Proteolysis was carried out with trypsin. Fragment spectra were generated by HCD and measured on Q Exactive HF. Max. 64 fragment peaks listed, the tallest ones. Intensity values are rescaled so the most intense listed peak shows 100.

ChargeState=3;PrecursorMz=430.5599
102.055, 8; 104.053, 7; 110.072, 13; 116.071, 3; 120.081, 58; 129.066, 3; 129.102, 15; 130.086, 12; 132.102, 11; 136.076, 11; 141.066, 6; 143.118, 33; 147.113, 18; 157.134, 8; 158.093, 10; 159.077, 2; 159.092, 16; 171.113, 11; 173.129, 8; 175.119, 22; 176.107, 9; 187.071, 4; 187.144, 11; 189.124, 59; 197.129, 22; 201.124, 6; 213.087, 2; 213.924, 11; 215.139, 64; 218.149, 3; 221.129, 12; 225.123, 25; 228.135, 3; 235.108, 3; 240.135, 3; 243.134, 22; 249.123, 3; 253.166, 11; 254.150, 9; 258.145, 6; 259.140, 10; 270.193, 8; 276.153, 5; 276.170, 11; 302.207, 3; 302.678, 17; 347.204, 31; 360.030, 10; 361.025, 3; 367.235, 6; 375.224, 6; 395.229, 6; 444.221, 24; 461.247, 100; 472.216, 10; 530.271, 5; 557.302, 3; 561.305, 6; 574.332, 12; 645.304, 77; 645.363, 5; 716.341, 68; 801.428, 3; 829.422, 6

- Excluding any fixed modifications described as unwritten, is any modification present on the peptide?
  No modification to report.

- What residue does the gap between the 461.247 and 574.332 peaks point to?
  Subtraction gives 113.085, which matches the residue mass of leucine or isoleucine (L/I) (113.084).

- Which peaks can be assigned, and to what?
  Imm-E (102.06), Imm-M (104.05), y(1)-NH3+ (158.09), int DA-CO (159.08), y(1)+ (175.12), int DA (187.07), int LN (228.14), b(2)-NH3+ (253.17), y(2)-NH3+ (259.14), b(2)+ (270.19), y(2)+ (276.17), y(3)+ (347.20), y(4)-NH3+ (444.22), y(4)+ (461.25), b(4)+ (530.27), y(5)-NH3+ (557.30), y(5)+ (574.33), b(5)+ (645.30), y(6)+ (645.36), b(6)+ (716.34), a(7)+ (801.43), b(7)+ (829.42)

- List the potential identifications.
  LRMEDALNATR
How sure: 0.99
Close rivals: none close

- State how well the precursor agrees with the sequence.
  Expected m/z 430.5592; deviation +1.6 ppm.